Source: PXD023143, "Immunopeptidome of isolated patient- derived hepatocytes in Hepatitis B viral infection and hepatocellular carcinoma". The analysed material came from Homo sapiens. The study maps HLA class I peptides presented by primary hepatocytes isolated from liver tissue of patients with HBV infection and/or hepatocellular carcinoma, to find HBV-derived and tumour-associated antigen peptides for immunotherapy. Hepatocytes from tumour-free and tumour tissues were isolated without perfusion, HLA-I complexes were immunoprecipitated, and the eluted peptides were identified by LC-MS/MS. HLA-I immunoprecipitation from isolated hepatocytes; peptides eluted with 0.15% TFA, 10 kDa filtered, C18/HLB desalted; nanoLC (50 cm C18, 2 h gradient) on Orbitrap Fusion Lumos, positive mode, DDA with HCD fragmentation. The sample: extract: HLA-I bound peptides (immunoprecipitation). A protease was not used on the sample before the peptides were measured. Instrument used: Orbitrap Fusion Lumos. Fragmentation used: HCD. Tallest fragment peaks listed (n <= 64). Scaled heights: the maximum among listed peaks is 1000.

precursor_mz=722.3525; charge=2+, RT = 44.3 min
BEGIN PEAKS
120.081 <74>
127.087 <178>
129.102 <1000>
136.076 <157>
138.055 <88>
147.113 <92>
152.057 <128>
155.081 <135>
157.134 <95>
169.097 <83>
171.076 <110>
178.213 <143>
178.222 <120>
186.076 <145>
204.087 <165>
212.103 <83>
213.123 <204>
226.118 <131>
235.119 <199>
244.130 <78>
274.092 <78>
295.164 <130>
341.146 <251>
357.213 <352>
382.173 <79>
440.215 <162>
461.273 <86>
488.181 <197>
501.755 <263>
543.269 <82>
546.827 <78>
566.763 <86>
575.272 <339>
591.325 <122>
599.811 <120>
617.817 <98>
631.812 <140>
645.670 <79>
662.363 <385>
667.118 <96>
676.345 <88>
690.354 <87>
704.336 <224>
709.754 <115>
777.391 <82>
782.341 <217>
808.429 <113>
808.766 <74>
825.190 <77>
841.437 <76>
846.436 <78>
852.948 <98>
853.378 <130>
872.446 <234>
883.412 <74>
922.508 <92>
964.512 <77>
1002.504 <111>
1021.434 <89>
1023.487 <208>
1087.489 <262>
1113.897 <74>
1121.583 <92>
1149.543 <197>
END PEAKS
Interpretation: KIDPHAPNEM[Oxidation]LY
Chance of being right: 0.98
Other possibilities: n/a
Modifications: oxidation on M10
Molecular formula: C64H98N16O20S
Bonds covered: 6 of 11
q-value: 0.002
Protein match: Glutathione S-transferase LANCL1 (LANCL1, O43813)
Location: 142-153
Taxon: Homo sapiens
Residues the ladder does not order: K1-D3, P4-H5, P7-E9
Assigned peaks: {"662.363": "b6", "357.213": "b3", "575.272": "b10(2+)", "501.755": "b9(2+)", "1087.489": "y9", "341.146": "int PNE", "782.341": "y6", "1023.487": "y9-CH4SO", "488.181": "int PNEM[Oxidation]", "1149.543": "b10", "136.076": "imm. Y", "631.812": "b11(2+)", "295.164": "y2", "853.378": "y7", "591.325": "b5", "1002.504": "b9", "690.354": "precursor-CH4SO(2+)", "566.763": "b10-NH3(2+)"}